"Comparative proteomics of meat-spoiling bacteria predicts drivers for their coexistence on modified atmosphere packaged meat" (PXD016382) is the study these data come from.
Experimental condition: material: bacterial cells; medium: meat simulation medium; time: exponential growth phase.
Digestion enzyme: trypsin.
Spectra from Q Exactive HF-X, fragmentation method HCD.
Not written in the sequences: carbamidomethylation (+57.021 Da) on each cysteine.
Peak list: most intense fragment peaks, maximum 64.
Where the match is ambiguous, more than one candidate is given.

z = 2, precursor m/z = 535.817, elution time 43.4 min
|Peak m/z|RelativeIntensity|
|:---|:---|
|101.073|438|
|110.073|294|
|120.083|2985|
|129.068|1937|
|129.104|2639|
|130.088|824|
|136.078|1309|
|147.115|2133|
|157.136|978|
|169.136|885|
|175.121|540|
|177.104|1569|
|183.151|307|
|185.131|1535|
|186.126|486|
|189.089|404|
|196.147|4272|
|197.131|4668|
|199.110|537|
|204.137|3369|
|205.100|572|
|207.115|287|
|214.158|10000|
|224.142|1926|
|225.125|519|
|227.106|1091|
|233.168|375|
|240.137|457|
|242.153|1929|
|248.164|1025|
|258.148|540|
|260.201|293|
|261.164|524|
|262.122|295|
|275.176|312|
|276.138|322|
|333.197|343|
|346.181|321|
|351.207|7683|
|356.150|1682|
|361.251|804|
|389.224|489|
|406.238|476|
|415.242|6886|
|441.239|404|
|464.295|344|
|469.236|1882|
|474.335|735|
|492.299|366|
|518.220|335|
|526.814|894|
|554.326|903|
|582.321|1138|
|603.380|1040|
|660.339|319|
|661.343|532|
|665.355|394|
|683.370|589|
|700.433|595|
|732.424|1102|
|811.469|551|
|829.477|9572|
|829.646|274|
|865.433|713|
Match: QIPEELLTK - 99%
Chemical formula: C48H83N11O16 | Calculated mass: 1069.6019 Da | Intensity explained: 54% | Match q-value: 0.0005 | Observed mass: 1069.619 Da | Stretches of unproven order: Q1-I2
Assignments: 214.158 -> a(2), 829.477 -> y(7), 415.242 -> y(7) 2+, 129.104 -> y(1)-H2O, 147.115 -> y(1), 242.153 -> b(2), 224.142 -> b(2)-H2O, 469.236 -> internal IPEE, 356.150 -> internal PEE, 582.321 -> internal PEELL, 732.424 -> y(6), 227.106 -> internal PE, 603.380 -> y(5), 248.164 -> y(2), 526.814 -> prec-H2O 2+, 130.088 -> y(1)-NH3, 361.251 -> y(3), 474.335 -> y(4), 683.370 -> internal PEELLT, 811.469 -> y(7)-H2O, 199.110 -> internal PE-CO, 225.125 -> b(2)-NH3, 406.238 -> y(7)-H2O 2+, 101.073 -> a(1)